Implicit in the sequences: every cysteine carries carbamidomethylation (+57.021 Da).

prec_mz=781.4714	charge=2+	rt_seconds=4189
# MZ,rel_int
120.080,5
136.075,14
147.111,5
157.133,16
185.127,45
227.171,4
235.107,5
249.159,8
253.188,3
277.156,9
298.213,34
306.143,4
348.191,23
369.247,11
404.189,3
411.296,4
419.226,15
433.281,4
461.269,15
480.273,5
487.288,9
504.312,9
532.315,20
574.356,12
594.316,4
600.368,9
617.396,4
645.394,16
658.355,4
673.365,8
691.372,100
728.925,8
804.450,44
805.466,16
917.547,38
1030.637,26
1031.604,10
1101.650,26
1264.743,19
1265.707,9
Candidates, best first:
1. ALLYALLLPNGYLK	99%
Mods: none; Chemical formula: C77H124N16O18; Monoisotopic mass: 1560.9280 Da; Explained intensity: 76%; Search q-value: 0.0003; Protein match: L-rhamnose isomerase (rhaA, O05264); Location: 347-360
Assignments: {"imm(Y)": 136.075, "y1": 147.111, "a2": 157.133, "b2": 185.127, "int YA": 235.107, "b3": 298.213, "int LYA": 348.191, "int ALLL": 411.296, "a4": 433.281, "b4": 461.269, "y4": 480.273, "a5": 504.312, "b5": 532.315, "y5": 594.316, "a6": 617.396, "b6": 645.394, "y6": 691.372, "y7": 804.450, "y8": 917.547, "y9": 1030.637, "y10": 1101.650, "y11": 1264.743}

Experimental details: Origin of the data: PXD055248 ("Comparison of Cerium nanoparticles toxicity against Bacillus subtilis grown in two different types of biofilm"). Material from Bacillus subtilis was analysed. Conditions of this sample: strain: NCIB3610. Peptides were produced with trypsin as the protease. For these measurements the instrument was Q Exactive.